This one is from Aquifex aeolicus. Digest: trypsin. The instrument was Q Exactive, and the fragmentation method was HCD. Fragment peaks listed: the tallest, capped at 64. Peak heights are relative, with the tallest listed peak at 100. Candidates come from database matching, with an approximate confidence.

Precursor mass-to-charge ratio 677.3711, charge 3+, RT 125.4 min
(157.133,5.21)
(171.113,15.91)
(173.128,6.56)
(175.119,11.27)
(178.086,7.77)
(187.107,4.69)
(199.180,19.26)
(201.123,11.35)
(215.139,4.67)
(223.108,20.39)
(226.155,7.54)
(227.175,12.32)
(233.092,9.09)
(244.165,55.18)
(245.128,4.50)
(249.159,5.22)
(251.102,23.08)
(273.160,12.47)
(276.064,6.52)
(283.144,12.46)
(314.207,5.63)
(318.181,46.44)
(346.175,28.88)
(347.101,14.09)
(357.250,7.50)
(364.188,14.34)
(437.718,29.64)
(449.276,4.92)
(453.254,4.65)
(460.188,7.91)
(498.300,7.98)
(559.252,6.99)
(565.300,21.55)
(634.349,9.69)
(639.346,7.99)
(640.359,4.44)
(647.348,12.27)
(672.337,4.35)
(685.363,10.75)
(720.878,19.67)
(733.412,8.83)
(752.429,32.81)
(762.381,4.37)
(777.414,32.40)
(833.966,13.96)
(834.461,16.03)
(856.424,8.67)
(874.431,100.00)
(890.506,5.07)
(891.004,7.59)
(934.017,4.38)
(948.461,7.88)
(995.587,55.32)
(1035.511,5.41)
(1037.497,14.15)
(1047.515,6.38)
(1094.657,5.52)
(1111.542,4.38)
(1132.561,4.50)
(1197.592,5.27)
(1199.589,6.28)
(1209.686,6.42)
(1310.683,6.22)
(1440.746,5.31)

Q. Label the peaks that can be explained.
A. y9 (995.587), y2 (244.165), y14^2 (777.414), b3-H2O (346.175), b2 (251.102), a2 (223.108), y13^2 (720.878), y15^2 isotope (834.461), b3 (364.188), internal AC(cam)D (347.101), y15^2 (833.966), y12^2 (685.363), b2-H2O (233.092), internal PGKENI (639.346), y9^2 (498.300), internal LAC(cam)D (460.188), y16^2 isotope (891.004), y2-H2O (226.155), y3 (357.250), y11 (1209.686), internal SII (314.207), y10 (1094.657), b9 (1035.511), y13 (1440.746), y16^2 (890.506), b10 (1132.561), y17^2 (934.017)

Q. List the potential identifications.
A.
- YSIILAC(cam)DVPGKENILPK	99%

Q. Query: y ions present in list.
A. y2, y3, y9, y10, y11, y12, y13, y14, y15, y16 and y17.

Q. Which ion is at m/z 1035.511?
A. The signal at m/z 1035.511 corresponds to b9, namely the first 9 residues (YSIILACDV), charge 1+.

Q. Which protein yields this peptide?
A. DUF302 domain-containing protein (aq_1802, O67670), residues 82 to 99.

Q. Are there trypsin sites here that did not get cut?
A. 1, on the C-terminal side of K12.